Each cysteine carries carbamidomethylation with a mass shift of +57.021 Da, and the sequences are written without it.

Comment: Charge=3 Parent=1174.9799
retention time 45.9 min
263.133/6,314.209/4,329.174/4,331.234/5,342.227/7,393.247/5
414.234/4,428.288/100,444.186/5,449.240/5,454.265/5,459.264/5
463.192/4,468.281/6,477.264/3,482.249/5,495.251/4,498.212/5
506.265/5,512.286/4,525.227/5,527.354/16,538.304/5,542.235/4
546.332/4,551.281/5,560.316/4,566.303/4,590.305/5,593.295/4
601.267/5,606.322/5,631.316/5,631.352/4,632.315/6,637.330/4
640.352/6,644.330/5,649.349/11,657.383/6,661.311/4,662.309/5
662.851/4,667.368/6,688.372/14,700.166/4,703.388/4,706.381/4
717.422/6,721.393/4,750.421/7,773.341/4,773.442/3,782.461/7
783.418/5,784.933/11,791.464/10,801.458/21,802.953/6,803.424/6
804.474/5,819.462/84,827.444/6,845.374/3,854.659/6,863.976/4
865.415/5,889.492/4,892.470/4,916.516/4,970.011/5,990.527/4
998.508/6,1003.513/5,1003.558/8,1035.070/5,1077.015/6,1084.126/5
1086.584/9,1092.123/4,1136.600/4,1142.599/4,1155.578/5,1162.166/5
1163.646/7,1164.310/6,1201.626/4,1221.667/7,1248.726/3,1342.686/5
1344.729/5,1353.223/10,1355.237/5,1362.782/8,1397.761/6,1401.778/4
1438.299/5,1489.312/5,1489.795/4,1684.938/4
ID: TLVYATGLPPASAAAALASLDLIAANPTMTEVPLAK [90%]
Modified residues: none; Calculated mass: 3521.9055 Da; Precursor mass error: +3.5 ppm; Intensity explained: 43%; Cleavages seen: 12 of 35; Species: Caulobacter vibrioides; Order taken from the database: T1-V3, A5-T6, P10-D21, A24-N26, P27-E31, L34-K36
Fragment assignments: 331.23 is y3+; 428.29 is y4+; 527.35 is y5+; 1086.58 is y10+; 1342.69 is y13+; 784.93 is y15++; 314.21 is b3+; 477.26 is b4+; 649.35 is b6+; 706.38 is b7+; 819.46 is b8+; 916.52 is b9+; 662.85 is y13-H2O++; 459.26 is b4-H2O+; 631.35 is b6-H2O+; 688.37 is b7-H2O+; 801.46 is b8-H2O+; 791.46 is a8+

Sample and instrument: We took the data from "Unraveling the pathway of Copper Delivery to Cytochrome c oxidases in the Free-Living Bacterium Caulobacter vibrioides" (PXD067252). Sampled organism(s): Caulobacter vibrioides NA1000. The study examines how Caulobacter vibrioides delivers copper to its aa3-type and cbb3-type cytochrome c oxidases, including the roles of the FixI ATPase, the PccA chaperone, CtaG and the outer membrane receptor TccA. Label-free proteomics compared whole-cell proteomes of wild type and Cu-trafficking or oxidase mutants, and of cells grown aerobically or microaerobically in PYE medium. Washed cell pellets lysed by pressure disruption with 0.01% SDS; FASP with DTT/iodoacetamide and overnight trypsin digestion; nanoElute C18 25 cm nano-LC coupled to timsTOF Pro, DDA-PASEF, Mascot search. Sample conditions: strain: NA1000; material: whole cells. The protease here was trypsin. Mass spectrometer used: timsTOF Pro.